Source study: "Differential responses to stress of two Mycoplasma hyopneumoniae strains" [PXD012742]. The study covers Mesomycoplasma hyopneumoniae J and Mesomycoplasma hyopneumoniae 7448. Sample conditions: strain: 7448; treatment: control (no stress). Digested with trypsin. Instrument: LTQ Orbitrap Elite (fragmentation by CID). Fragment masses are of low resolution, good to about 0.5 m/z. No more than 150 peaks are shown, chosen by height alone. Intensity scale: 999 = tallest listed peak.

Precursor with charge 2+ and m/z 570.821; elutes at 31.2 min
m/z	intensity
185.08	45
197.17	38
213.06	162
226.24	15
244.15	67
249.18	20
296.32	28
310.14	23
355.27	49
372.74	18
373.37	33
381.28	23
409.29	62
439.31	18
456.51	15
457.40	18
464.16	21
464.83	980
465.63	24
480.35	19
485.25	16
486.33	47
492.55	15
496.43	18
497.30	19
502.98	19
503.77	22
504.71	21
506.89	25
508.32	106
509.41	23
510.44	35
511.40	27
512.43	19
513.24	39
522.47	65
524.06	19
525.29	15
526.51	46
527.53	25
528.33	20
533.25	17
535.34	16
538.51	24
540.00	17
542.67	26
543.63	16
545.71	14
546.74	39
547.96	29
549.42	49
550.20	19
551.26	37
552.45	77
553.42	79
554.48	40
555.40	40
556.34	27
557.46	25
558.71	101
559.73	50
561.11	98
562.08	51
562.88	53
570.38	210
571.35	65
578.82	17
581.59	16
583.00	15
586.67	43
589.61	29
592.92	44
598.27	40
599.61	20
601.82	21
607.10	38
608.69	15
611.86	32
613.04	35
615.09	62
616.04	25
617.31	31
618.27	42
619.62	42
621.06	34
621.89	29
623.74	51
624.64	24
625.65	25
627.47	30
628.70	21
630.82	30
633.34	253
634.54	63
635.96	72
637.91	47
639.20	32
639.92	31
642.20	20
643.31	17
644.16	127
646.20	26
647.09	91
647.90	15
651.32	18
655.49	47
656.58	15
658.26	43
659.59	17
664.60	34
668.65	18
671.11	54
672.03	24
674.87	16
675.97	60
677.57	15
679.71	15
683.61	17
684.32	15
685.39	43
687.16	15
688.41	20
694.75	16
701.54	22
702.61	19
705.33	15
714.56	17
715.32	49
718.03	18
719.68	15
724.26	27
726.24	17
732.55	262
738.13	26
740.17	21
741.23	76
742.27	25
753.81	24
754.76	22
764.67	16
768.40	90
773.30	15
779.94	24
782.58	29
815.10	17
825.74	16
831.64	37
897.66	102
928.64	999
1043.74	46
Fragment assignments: 185.08 [a_2], 213.06 [b_2], 244.15 [y_2], 310.14 [b_3], 373.37 [y_3], 381.28 [a_4], 409.29 [b_4], 464.83 [y_8^2+], 486.33 [y_4], 508.32 [b_5], 509.41 [b_5 isotope], 633.34 [y_5], 634.54 [y_5 isotope], 655.49 [b_6], 656.58 [b_6 isotope], 732.55 [y_6], 768.40 [b_7], 897.66 [b_8], 928.64 [y_8]
Likeliest peptide: PDPVVFLEPK
Chance of being right: 99%
Modifications: none | Monoisotopic mass: 1139.6227 Da | Bond coverage: 7 of 9 | Source protein: Pyruvate dehydrogenase (pdhB, Q4AAL7) | Protein positions: 170-179 | Organism: Mesomycoplasma hyopneumoniae | Specificity: one end was not made by the enzyme | Order not fixed by the main ion series: P1-D2, P9-K10